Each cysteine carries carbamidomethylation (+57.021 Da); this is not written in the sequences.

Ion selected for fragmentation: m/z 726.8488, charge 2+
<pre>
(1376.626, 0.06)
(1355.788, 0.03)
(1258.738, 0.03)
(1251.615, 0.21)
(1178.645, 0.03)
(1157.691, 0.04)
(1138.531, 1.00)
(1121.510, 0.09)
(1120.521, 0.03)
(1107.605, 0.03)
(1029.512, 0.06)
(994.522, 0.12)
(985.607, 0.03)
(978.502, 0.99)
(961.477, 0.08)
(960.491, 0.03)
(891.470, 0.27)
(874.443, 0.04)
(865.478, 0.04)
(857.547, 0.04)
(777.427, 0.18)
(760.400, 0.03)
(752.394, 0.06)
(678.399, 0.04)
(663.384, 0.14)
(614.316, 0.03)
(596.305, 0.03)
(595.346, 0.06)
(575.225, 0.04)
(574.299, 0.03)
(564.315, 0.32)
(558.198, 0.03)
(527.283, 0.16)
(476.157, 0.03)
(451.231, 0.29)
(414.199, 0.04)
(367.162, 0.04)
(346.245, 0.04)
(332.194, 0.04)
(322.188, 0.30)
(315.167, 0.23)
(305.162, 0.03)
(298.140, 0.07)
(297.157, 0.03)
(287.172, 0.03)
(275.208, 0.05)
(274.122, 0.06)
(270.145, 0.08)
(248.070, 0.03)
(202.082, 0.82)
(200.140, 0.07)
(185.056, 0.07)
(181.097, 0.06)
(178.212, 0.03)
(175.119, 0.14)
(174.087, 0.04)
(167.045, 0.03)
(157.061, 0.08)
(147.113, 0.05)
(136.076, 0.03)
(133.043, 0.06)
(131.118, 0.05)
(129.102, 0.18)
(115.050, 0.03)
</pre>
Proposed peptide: SNLCSNNVIEFR
Confidence: 0.99
Other possibilities: n/a
Mods: only the fixed ones
Molecular formula: C60H97N19O21S
Share of listed intensity explained: 75%
Bonds covered: 10 of 11
Assignments:
1138.531	y9
978.502	y8
202.082	b2
564.315	y4
322.188	y2
451.231	y3
891.470	y7
315.167	b3
1251.615	y10
777.427	y6
663.384	y5
175.119	y1
1121.510	y9-NH3
961.477	y8-NH3
185.056	b2-NH3
298.140	b3-NH3
133.043	imm C(cam)
274.122	LC internal
174.087	a2
874.443	y7-NH3
287.172	a3
760.400	y6-NH3
1120.521	y9-H2O
248.070	CS internal
305.162	y2-NH3
476.157	CSNN internal
960.491	y8-H2O
297.157	b3-H2O

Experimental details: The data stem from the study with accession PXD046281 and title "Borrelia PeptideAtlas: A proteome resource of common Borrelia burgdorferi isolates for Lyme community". Sample: Borreliella burgdorferi. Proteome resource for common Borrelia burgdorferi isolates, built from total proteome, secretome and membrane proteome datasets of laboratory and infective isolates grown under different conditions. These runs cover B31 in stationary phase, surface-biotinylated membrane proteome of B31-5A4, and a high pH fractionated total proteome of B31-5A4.